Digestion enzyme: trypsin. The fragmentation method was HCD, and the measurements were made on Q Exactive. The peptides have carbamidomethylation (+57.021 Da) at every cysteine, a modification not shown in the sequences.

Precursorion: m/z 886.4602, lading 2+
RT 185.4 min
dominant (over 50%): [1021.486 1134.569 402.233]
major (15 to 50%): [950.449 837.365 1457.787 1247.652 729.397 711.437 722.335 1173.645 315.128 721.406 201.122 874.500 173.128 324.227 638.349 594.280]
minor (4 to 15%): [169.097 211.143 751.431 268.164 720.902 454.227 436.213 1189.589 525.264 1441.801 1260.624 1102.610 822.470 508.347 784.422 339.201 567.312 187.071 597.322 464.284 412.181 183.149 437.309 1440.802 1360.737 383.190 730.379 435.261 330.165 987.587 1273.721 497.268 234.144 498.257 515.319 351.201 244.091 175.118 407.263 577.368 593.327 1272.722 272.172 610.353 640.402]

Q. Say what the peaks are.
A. 1021.486 (y_10) | 1134.569 (y_11) | 950.449 (y_9) | 837.365 (y_8) | 1457.787 (y_14) | 1247.652 (y_12) | 729.397 (y_14++) | 722.335 (y_7) | 315.128 (b_3) | 324.227 (internal-PLL) | 638.349 (b_6) | 594.280 (y_6) | 211.143 (internal-PL) | 751.431 (b_7) | 454.227 (internal-DQPL) | 436.213 (y_4) | 525.264 (b_5) | 822.470 (b_8) | 508.347 (internal-PLLLA) | 784.422 (y_15-H2O++) | 339.201 (internal-QPL) | 187.071 (b_2) | 412.181 (b_4) | 183.149 (internal-PL-CO) | 437.309 (internal-PLLL) | 1360.737 (y_13) | 497.268 (a_5) | 244.091 (internal-DQ) | 175.118 (y_1) | 610.353 (a_6)

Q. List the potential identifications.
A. ADQPLLLALDQGTSSSR (confidence 99%)

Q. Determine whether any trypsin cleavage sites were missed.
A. No missed cleavages.

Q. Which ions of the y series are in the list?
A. y1, y4, y6, y7, y8, y9, y10, y11, y12, y13 and y14.